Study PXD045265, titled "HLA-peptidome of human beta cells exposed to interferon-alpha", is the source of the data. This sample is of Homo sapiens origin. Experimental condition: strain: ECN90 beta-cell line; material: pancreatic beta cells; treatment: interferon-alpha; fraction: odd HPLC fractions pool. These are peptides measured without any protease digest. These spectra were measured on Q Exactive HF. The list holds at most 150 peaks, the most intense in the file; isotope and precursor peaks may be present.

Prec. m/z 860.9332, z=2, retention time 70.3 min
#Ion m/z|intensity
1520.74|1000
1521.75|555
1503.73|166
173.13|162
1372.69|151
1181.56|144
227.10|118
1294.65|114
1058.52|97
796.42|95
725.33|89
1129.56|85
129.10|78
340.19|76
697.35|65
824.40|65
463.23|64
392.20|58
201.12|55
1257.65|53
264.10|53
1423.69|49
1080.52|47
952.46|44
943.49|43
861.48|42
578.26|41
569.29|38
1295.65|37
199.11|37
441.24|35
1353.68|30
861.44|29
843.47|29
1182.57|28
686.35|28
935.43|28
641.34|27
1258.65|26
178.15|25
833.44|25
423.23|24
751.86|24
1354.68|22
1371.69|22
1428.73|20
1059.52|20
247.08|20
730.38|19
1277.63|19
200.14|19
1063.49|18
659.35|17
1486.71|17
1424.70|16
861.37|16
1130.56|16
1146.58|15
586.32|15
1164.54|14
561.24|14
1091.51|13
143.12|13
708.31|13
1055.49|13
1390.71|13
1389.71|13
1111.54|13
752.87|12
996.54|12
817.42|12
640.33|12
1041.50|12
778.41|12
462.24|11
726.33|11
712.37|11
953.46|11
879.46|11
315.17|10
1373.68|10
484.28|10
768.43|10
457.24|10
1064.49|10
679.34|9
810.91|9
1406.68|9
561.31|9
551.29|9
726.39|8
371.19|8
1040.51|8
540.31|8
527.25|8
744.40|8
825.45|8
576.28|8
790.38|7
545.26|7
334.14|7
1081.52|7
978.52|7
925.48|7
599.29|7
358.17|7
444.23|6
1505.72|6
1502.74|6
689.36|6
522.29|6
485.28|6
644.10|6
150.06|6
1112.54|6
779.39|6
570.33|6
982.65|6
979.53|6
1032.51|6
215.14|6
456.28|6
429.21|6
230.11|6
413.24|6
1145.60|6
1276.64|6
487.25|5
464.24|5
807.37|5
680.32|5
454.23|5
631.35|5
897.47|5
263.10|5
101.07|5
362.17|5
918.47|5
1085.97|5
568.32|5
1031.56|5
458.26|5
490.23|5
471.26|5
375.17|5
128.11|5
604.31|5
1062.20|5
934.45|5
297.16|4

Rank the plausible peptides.
1. TVPELTQQVFDAKNM (confidence 0.99)

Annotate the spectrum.
imm. Q (101.07), y1 (150.06), a2 (173.13), PE-CO internal (199.11), AK internal (200.14), b2 (201.12), LT internal (215.14), PE internal (227.10), TQ internal (230.11), y2-NH3 (247.08), FD internal (263.10), y2 (264.10), DAK internal (315.17), FDA internal (334.14), PEL internal (340.19), TQQ internal (358.17), VFD internal (362.17), y3-NH3 (375.17), y3 (392.20), DAKN internal (429.21), PELT internal (441.24), TQQV internal (457.24), FDAK internal (462.24), y4 (463.23), y4 iso1 (464.24), LTQQ internal (471.26), QVFD internal (490.23), b5-H2O (522.29), b5 (540.31), y5-NH3 (561.24), PELTQ internal (569.29), y5 (578.26), PELTQQ internal (697.35), y6-NH3 (708.31), y6 (725.33), y6 iso1 (726.33), y7-NH3 (807.37), y7 (824.40), b8-H2O (879.46), b8 (897.47), y8-H2O (934.45), y8-NH3 (935.43), y8 (952.46), y8 iso1 (953.46), b9-H2O (978.52), b9-H2O iso1 (979.53), b9 (996.54), y9-NH3 (1063.49), y9-NH3 iso1 (1064.49), y9 (1080.52), y9 iso1 (1081.52), y10-NH3 (1164.54), y10 (1181.56), y10 iso1 (1182.57), y11-H2O (1276.64), y11-NH3 (1277.63), y11 (1294.65), y11 iso1 (1295.65), y12 (1423.69), y12 iso1 (1424.70), y13-H2O (1502.74), y13-NH3 (1503.73), y13 (1520.74), y13 iso1 (1521.75)

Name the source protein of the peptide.
Tubulin beta chain (TUBB, P07437), residues 285 to 299.